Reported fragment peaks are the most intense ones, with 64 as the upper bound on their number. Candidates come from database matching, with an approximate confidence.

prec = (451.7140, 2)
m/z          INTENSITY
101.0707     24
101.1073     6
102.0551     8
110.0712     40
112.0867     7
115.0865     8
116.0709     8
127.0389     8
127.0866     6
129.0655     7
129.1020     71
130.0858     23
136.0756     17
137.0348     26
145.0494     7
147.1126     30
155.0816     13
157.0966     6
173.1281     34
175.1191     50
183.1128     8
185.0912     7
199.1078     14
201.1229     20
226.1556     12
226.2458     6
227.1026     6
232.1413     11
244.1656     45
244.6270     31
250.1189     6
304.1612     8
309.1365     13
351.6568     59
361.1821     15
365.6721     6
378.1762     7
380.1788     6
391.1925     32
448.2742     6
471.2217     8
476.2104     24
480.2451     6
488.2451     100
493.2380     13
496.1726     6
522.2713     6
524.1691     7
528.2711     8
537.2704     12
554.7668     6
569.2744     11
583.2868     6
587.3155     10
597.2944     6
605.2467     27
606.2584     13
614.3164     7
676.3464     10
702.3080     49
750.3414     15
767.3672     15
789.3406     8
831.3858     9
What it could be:
* LSPEDEGR | 99%
Chemical formula: C36H59N11O16 | Calculated monoisotopic mass: 901.4141 Da | Matched intensity: 29% | Backbone bonds with an ion: 7 of 7 | Precursor neutral mass: 901.413 Da | Residues the ladder does not order: none
Fragment annotation: {"175.1191": "y1", "232.1413": "y2", "361.1821": "y3", "476.2104": "y4", "605.2467": "y5", "702.3080": "y6", "351.6568": "y6++", "789.3406": "y7", "201.1229": "b2", "183.1128": "b2-H2O", "173.1281": "a2", "102.0551": "Imm-E", "112.0867": "Imm-R-NH3"}

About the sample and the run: The digestion used trypsin. Mass spectrometer used: Orbitrap Exploris 480.